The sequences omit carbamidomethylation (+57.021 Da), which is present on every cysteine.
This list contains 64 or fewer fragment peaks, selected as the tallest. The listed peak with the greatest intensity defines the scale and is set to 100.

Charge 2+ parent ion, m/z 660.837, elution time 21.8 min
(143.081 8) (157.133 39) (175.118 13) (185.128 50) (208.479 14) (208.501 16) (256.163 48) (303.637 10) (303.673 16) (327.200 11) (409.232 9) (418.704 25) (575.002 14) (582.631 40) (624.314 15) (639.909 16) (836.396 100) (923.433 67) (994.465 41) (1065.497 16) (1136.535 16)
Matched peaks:
y(1) +R	175.12
y(3) +PH	409.23
y(5) +QS	624.31
y(7) +PD	836.40
y(7)^2+	418.70
y(8) +S	923.43
y(9) +A	994.47
y(10) +A	1065.50
y(11) +A	1136.54
b(2) +AL	185.13
b(3) +A	256.16
b(4) +A	327.20
a(2)	157.13
int(AA)	143.08
Rank 1: ALAAASPDQSPHR, near certain
Elemental formula: C55H89N19O19 | Explained intensity: 79% | Cleavages seen: 8 of 12 | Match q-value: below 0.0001 | Precursor neutral mass: 1319.659 Da | Order not shown by the fragments: A1-L2, P7-D8, Q9-S10, P11-H12

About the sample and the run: The sample comes from Burkholderia sp. H5.7(2011). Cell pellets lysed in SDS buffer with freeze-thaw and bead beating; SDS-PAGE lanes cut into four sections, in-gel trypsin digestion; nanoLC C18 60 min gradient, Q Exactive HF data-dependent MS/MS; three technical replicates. Experimental condition: strain: SRS-46; genome: SAMN08567954; material: cells; treatment: untreated (no uranium); dose: 0 µM uranium; time: 1 day; medium: 4 M medium with 0.04% yeast extract. Protein digestion was performed with trypsin.